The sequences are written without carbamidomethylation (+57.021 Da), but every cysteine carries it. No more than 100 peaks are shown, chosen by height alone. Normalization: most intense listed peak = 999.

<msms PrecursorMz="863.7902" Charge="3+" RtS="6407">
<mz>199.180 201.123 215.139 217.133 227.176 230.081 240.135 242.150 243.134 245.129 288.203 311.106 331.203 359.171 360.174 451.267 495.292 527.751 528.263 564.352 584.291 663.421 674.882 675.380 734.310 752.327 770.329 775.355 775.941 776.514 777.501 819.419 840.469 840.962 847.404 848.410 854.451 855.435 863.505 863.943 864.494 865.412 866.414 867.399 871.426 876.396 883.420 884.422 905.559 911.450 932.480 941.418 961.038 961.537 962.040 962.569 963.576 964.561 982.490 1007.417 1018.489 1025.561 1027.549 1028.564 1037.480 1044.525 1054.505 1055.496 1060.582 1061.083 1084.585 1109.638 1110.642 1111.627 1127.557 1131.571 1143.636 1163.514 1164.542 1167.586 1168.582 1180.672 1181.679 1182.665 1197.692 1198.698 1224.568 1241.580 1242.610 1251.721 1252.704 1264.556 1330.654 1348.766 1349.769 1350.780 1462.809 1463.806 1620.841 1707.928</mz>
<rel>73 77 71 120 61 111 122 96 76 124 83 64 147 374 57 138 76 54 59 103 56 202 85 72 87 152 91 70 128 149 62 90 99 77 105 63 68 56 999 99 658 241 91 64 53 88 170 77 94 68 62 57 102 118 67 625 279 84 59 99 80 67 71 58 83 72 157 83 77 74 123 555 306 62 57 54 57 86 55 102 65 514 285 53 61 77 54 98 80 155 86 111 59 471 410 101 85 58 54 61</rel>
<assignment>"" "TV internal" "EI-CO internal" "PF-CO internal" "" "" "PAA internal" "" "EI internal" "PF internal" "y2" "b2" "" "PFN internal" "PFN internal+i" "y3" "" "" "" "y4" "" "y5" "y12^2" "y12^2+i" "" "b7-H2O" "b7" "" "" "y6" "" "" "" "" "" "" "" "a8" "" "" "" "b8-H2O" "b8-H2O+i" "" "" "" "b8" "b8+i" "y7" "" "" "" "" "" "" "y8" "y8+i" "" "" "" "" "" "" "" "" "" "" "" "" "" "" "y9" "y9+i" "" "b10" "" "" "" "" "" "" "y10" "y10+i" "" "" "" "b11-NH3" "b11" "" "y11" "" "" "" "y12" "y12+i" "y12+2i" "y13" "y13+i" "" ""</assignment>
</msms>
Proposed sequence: YM[+15.9949]TGTTVLPFNPAAFGEIVLYLR
Probability: 99%
Mods: oxidation on M2; Chemical formula: C122H185N27O33S; Calculated mass: 2588.3349 Da; Error: +5.4 ppm; Cleavages seen: 15 of 22; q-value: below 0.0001; Protein: Proteasome adapter and scaffold protein ECM29 (ECPAS, Q5VYK3); Position in protein: 578-600; Order not fixed by the main ion series: Y1-M2, T3-V7, P9-F10, L22-R23

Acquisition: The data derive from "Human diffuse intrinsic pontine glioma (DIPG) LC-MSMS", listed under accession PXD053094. Sample origin: Homo sapiens. Sample conditions: material: anti-Flag immunoprecipitate from whole-cell lysate; extract: Flag affinity pull-down, SDS-PAGE gel bands. The sample was digested using trypsin. The instrument was Q Exactive HF, and the fragmentation method was HCD.